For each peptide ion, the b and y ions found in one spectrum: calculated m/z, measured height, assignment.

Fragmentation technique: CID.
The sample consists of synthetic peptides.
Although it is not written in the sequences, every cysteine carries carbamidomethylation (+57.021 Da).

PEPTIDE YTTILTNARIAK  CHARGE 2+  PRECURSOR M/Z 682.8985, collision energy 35
218.150,3% <y2+> | 265.118,5% <b2+> | 331.234,6% <y3+> | 366.166,5% <b3+> | 387.235,1% <y7++> | 443.777,12% <y8++> | 479.250,6% <b4+> | 487.335,8% <y4+> |
500.319,9% <y9++> | 517.785,2% <b9++> | 550.843,50% <y10++> | 558.372,12% <y5+> | 574.327,9% <b10++> | 592.334,6% <b5+> | 601.367,21% <y11++> | 609.846,2% <b11++> |
672.415,28% <y6+> | 693.382,1% <b6+> | 773.463,100% <y7+> | 807.425,1% <b7+> | 878.462,1% <b8+> | 886.547,98% <y8+> | 999.631,19% <y9+> | 1034.563,9% <b9+> |
1100.679,17% <y10+> | 1147.647,10% <b10+> | 1201.726,2% <y11+> | 1218.684,20% <b11+>

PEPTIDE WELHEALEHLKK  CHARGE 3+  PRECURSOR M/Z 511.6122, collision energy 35
147.113,3% <y1+> | 263.179,12% <y4++> | 275.208,3% <y2+> | 316.129,31% <b2+> | 327.700,2% <y5++> | 348.161,1% <b5++> | 383.680,5% <b6++> | 384.242,5% <y6++> |
388.292,8% <y3+> | 419.761,9% <y7++> | 429.213,4% <b3+> | 440.222,1% <b7++> | 484.282,8% <y8++> | 504.743,3% <b8++> | 525.351,12% <y4+> | 552.812,38% <y9++> |
566.272,4% <b4+> | 573.272,11% <b9++> | 609.354,100% <y10++> | 629.814,17% <b10++> | 654.393,9% <y5+> | 673.875,39% <y11++> | 693.862,77% <b11++> | 695.315,24% <b5+> |
766.352,3% <b6+> | 767.477,4% <y6+> | 838.515,3% <y7+> | 879.436,2% <b7+> | 967.557,3% <y8+> | 1008.479,4% <b8+> | 1104.616,1% <y9+> | 1145.537,1% <b9+> |
1258.621,1% <b10+>

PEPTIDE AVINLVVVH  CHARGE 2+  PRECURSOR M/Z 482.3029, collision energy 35
156.077,9% <y1+> | 171.113,20% <b2+> | 227.145,1% <y4++> | 255.145,7% <y2+> | 284.197,13% <b3+> | 354.214,52% <y3+> | 397.250,100% <y7++> | 398.240,10% <b4+> |
446.784,5% <y8++> | 453.282,69% <y4+> | 511.324,27% <b5+> | 566.366,24% <y5+> | 610.392,29% <b6+> | 680.409,59% <y6+> | 709.461,5% <b7+> | 793.493,74% <y7+> |
808.529,8% <b8+> | 892.561,1% <y8+>

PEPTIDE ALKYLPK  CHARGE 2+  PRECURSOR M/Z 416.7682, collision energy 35
147.113,8% <y1+> | 185.128,17% <b2+> | 244.166,41% <y2+> | 295.189,1% <b5++> | 313.223,4% <b3+> | 324.708,61% <y5++> | 343.715,3% <b6++> | 357.250,11% <y3+> |
381.250,40% <y6++> | 476.287,10% <b4+> | 520.313,64% <y4+> | 589.371,43% <b5+> | 648.408,100% <y5+> | 686.424,13% <b6+> | 761.492,3% <y6+>

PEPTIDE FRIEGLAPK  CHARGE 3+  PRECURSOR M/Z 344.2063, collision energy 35
122.586,1% <y2++> | 147.113,7% <y1+> | 152.592,1% <b2++> | 158.105,6% <y3++> | 209.134,3% <b3++> | 214.647,18% <y4++> | 243.158,27% <y5++> | 244.166,37% <y2+> |
273.655,64% <b4++> | 302.166,11% <b5++> | 304.177,19% <b2+> | 307.679,13% <y6++> | 315.203,100% <y3+> | 358.708,17% <b6++> | 364.221,12% <y7++> | 394.227,9% <b7++> |
417.261,9% <b3+> | 428.287,15% <y4+> | 442.272,12% <y8++> | 442.753,9% <b8++> | 485.308,56% <y5+> | 546.303,20% <b4+> | 603.325,25% <b5+> | 614.351,6% <y6+> |
716.409,5% <b6+> | 727.435,1% <y7+> | 787.446,1% <b7+>

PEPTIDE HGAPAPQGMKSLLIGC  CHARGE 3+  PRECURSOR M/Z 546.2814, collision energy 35
179.048,6% <y1+> | 182.092,1% <b4++> | 195.088,1% <b2+> | 236.070,22% <y2+> | 266.125,1% <b3+> | 266.137,1% <b6++> | 330.167,2% <b7++> | 349.154,13% <y3+> |
358.677,3% <b8++> | 363.178,1% <b4+> | 424.198,2% <b9++> | 434.215,9% <b5+> | 461.248,1% <y8++> | 462.238,7% <y4+> | 488.245,4% <b10++> | 489.759,2% <y9++> |
531.267,4% <b6+> | 531.761,4% <b11++> | 575.322,2% <y5+> | 588.303,12% <b12++> | 602.315,3% <y11++> | 644.845,32% <b13++> | 659.326,2% <b7+> | 662.354,3% <y6+> |
686.360,1% <y13++> | 701.387,100% <b14++> | 716.347,1% <b8+> | 721.878,1% <y14++> | 729.898,19% <b15++> | 750.389,1% <y15++> | 790.449,1% <y7+> | 847.388,4% <b9+> |
921.490,1% <y8+> | 975.483,1% <b10+> | 978.511,1% <y9+> | 1106.570,1% <y10+>

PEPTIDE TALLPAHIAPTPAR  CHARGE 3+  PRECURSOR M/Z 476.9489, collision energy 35
173.092,8% <b2+> | 175.119,1% <y1+> | 246.156,1% <y2+> | 271.158,2% <y5++> | 286.176,8% <b3+> | 306.677,1% <y6++> | 343.209,1% <y3+> | 352.708,1% <b7++> |
363.219,1% <y7++> | 399.260,7% <b4+> | 409.250,2% <b8++> | 431.748,1% <y8++> | 444.769,10% <b9++> | 467.267,1% <y9++> | 496.313,1% <b5+> | 515.793,42% <y10++> |
541.309,8% <y5+> | 543.819,1% <b11++> | 567.350,1% <b6+> | 572.335,28% <y11++> | 592.345,1% <b12++> | 612.346,2% <y6+> | 627.864,1% <b13++> | 628.877,100% <y12++> |
664.396,2% <y13++> | 704.409,1% <b7+> | 725.430,1% <y7+> | 817.493,1% <b8+> | 862.489,1% <y8+> | 888.530,1% <b9+> | 1030.579,1% <y10+> | 1086.631,1% <b11+>

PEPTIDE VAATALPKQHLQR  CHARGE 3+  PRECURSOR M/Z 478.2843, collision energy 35
152.092,1% <y2++> | 171.113,8% <b2+> | 175.119,1% <y1+> | 242.150,2% <b3+> | 277.164,1% <y4++> | 303.178,1% <y2+> | 341.193,1% <y5++> | 343.198,3% <b4+> |
405.241,1% <y6++> | 414.235,5% <b5+> | 440.766,2% <b9++> | 453.767,11% <y7++> | 509.296,2% <b10++> | 510.309,12% <y8++> | 527.319,1% <b6+> | 545.828,19% <y9++> |
553.320,1% <y4+> | 565.838,1% <b11++> | 596.352,28% <y10++> | 629.867,1% <b12++> | 631.870,100% <y11++> | 667.389,27% <y12++> | 681.379,1% <y5+> | 752.466,1% <b8+> |
809.474,1% <y6+> | 880.525,1% <b9+> | 906.527,1% <y7+> | 1019.611,1% <y8+>

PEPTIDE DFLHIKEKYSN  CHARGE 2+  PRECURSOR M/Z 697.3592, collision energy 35
220.093,4% <y2+> | 263.103,10% <b2+> | 376.187,4% <b3+> | 383.156,8% <y3+> | 441.240,1% <y7++> | 442.237,2% <b7++> | 506.285,9% <b8++> | 509.769,60% <y8++> |
511.251,19% <y4+> | 513.246,62% <b4+> | 566.311,35% <y9++> | 587.816,43% <b9++> | 626.330,59% <b5+> | 631.332,100% <b10++> | 639.846,67% <y10++> | 640.294,93% <y5+> |
754.425,9% <b6+> | 768.389,76% <y6+> | 881.473,63% <y7+> | 883.467,12% <b7+> | 1011.562,24% <b8+> | 1018.532,29% <y8+> | 1131.616,4% <y9+> | 1174.625,11% <b9+> |
1261.658,2% <b10+> | 1278.684,1% <y10+>

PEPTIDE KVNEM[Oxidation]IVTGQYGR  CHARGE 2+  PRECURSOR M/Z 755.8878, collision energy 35
228.171,2% <b2+> | 232.140,5% <y2+> | 341.169,2% <y6++> | 342.214,5% <b3+> | 366.191,1% <b6++> | 395.204,15% <y3+> | 447.246,1% <y8++> | 466.250,8% <b8++> |
471.256,16% <b4+> | 520.763,2% <y9++> | 523.262,10% <y4+> | 580.284,48% <y5+> | 585.285,3% <y10++> | 618.292,5% <b5+> | 640.321,10% <b11++> | 642.306,7% <y11++> |
668.832,5% <b12++> | 681.331,100% <y6+> | 691.840,15% <y12++> | 731.376,19% <b6+> | 780.400,92% <y7+> | 830.444,25% <b7+> | 893.484,52% <y8+> | 931.492,17% <b8+> |
988.513,6% <b9+> | 1040.519,54% <y9+> | 1116.572,11% <b10+> | 1169.562,19% <y10+> | 1279.635,8% <b11+> | 1283.605,42% <y11+> | 1336.657,4% <b12+> | 1382.673,15% <y12+>

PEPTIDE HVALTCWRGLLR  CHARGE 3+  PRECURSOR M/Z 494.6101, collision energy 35
175.119,1% <y1+> | 201.147,1% <y3++> | 211.132,1% <b4++> | 237.135,11% <b2+> | 288.203,1% <y2+> | 308.172,1% <b3+> | 400.748,1% <y6++> | 401.287,1% <y3+> |
421.256,1% <b4+> | 458.309,2% <y4+> | 512.761,1% <b8++> | 522.303,1% <b5+> | 531.287,2% <y8++> | 541.272,1% <b9++> | 587.829,7% <y9++> | 597.814,1% <b10++> |
614.410,2% <y5+> | 623.348,100% <y10++> | 654.356,2% <b11++> | 672.882,32% <y11++> | 682.334,1% <b6+> | 800.489,1% <y6+> | 868.413,1% <b7+> | 960.520,1% <y7+> |
1061.567,1% <y8+> | 1194.620,1% <b10+>

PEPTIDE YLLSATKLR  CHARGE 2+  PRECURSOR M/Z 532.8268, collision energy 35
175.119,3% <y1+> | 259.176,1% <y4++> | 277.155,42% <b2+> | 288.203,6% <y2+> | 294.695,3% <y5++> | 338.211,8% <y6++> | 389.229,1% <b7++> | 390.239,6% <b3+> |
394.753,78% <y7++> | 416.298,7% <y3+> | 451.295,23% <y8++> | 477.271,4% <b4+> | 517.346,25% <y4+> | 548.308,2% <b5+> | 588.383,29% <y5+> | 649.356,1% <b6+> |
675.415,86% <y6+> | 777.451,2% <b7+> | 788.499,100% <y7+> | 890.535,5% <b8+> | 901.583,2% <y8+>